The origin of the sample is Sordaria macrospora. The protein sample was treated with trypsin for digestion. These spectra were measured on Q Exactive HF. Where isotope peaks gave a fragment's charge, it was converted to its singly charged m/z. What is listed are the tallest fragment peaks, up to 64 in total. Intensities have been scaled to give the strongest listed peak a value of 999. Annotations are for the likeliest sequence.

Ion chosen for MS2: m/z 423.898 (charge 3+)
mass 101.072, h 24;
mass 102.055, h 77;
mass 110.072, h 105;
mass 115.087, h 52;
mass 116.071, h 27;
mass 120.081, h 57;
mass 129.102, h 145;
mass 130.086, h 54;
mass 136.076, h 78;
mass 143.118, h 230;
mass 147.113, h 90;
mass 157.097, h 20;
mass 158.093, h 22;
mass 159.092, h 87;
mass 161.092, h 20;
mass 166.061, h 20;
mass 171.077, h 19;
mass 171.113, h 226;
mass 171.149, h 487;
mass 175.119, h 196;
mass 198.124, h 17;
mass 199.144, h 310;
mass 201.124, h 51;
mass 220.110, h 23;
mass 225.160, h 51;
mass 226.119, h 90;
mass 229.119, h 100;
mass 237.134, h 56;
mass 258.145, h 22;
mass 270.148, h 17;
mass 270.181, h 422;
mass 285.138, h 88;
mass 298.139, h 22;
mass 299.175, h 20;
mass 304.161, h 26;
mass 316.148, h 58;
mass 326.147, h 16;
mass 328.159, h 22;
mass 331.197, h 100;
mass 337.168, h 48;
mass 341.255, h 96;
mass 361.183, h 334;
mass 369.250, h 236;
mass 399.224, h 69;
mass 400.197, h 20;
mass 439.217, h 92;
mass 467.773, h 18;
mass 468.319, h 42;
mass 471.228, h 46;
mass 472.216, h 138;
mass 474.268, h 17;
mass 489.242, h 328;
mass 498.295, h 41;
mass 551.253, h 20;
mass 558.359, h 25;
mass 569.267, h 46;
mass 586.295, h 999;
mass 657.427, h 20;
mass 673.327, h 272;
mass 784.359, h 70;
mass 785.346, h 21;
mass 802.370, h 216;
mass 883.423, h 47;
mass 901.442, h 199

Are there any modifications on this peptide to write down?
Modifications to report: none.

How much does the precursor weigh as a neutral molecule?
In daltons, 1268.672, from (m/z − 1.00728) × 3.

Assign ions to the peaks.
[(101.072, "imm(Q)"), (102.055, "imm(E)"), (143.118, "internal VA-CO"), (158.093, "y1-NH3"), (171.113, "internal VA"), (171.149, "a2"), (175.119, "y1"), (198.124, "internal PQ-CO"), (199.144, "b2"), (201.124, "internal VE-CO"), (226.119, "internal PQ"), (229.119, "internal VE"), (270.181, "b3"), (285.138, "y5-NH3^2"), (298.139, "internal VES-H2O"), (304.161, "y2"), (316.148, "internal VES"), (328.159, "y6-H2O^2"), (337.168, "y6^2"), (341.255, "a4"), (361.183, "y3"), (369.250, "b4"), (399.224, "internal AVVE"), (468.319, "b5"), (471.228, "y4-H2O"), (472.216, "y4-NH3"), (489.242, "y4"), (569.267, "y5-NH3"), (586.295, "y5"), (673.327, "y6"), (784.359, "y7-H2O"), (785.346, "y7-NH3"), (802.370, "y7"), (883.423, "y8-H2O"), (901.442, "y8")]

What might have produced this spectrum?
#1 VVAVVESPQGER (99%)

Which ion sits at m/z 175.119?
The ion y1 gives the peak at m/z 175.119; it corresponds to the last residue (R), charge 1+.

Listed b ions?
b2, b3, b4 and b5.

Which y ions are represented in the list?
y1, y2, y3, y4, y5, y6, y7 and y8.

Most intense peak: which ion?
The signal at m/z 586.295 corresponds to y5, namely the last 5 residues (PQGER), charge 1+.